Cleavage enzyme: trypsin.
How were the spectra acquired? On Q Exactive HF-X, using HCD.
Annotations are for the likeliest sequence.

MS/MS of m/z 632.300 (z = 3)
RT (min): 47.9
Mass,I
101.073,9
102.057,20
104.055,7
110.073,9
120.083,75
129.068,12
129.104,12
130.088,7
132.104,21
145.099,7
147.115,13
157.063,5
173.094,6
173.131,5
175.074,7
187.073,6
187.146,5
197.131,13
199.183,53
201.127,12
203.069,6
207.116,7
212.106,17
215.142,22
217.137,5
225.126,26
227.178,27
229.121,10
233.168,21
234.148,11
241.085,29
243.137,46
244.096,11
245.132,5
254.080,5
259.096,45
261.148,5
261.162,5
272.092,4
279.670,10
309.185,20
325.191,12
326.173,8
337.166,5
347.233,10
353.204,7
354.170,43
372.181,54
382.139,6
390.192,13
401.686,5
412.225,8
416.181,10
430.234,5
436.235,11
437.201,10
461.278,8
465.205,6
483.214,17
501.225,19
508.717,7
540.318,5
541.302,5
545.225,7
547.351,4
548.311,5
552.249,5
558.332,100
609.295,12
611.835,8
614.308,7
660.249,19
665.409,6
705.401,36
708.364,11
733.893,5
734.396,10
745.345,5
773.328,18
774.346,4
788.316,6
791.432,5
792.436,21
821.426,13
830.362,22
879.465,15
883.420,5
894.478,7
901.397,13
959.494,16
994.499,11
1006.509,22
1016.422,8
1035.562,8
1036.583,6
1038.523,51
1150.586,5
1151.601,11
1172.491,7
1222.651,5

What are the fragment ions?
147.115: y1
234.148: y2
347.233: y3
461.278: y4
558.332: y5
279.670: y5 2+
705.401: y6
353.204: y6 2+
792.436: y7
879.465: y8
994.499: y9
416.181: b3
545.225: b4
660.249: b5
830.362: b7
901.397: b8
1016.422: b9
508.717: b9 2+
129.104: y1-H2O
130.088: y1-NH3
540.318: y5-H2O
541.302: y5-NH3
1172.491: b11-H2O
244.096: int(GAD)
325.191: int(PNL)
382.139: int(HED)
412.225: int(PNLS)
102.057: imm(E)
104.055: imm(M)
110.073: imm(H)
120.083: imm(F)

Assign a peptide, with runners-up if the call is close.
MFHEDIGADSSFPNLSK
ID confidence: 0.99

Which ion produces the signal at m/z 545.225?
Ion b4 is the peak at m/z 545.225: the first 4 residues (MFHE), charge 1+.

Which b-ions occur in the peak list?
b3, b4, b5, b7, b8 and b9.

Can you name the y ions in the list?
y1, y2, y3, y4, y5, y6, y7, y8 and y9.

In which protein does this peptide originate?
Isoleucine--tRNA ligase (ileS, A0ABP2B3B0, Leuconostoc gasicomitatum), residues 895 to 911.